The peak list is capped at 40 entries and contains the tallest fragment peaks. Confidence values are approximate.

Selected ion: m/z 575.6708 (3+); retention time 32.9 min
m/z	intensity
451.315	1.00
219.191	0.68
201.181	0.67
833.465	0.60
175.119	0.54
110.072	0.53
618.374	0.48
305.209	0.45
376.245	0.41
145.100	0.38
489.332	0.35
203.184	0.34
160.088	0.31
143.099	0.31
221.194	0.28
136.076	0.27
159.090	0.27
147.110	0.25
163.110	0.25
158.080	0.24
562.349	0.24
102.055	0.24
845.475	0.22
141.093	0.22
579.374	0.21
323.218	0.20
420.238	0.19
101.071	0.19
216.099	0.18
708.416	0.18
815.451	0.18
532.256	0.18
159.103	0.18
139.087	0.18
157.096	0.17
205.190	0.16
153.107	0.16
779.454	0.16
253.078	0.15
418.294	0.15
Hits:
1. (+304.21)-ALESQLAEQK(+304.21), probability 99%
Elemental formula: C61[13C]14H129N19[15N]2O24; Calculated monoisotopic mass: 1723.9930 Da; Precursor error: -1.4 ppm; Cleavages seen: 8 of 9; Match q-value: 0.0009; From protein: Putative myosin heavy chain, non-muscle-like (C7M84_023302, A0A3R7MQU7); Organism: Penaeus vannamei
Fragment assignments:
101.071 → immonium Q
102.055 → immonium E
305.209 → whole tag
376.245 → b1
451.315 → y1
489.332 → b2
562.349 → y2-NH3
579.374 → y2
618.374 → b3
708.416 → y3
779.454 → y4
815.451 → b5-H2O
833.465 → b5

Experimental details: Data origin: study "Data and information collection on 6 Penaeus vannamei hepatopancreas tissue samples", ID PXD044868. Derived from Penaeus vannamei. Conditions of this sample: material: hepatopancreas; treatment: white spot syndrome virus infection; time: 12 h post infection. Proteins were proteolysed with trypsin. Mass spectrometer used: Q Exactive HF.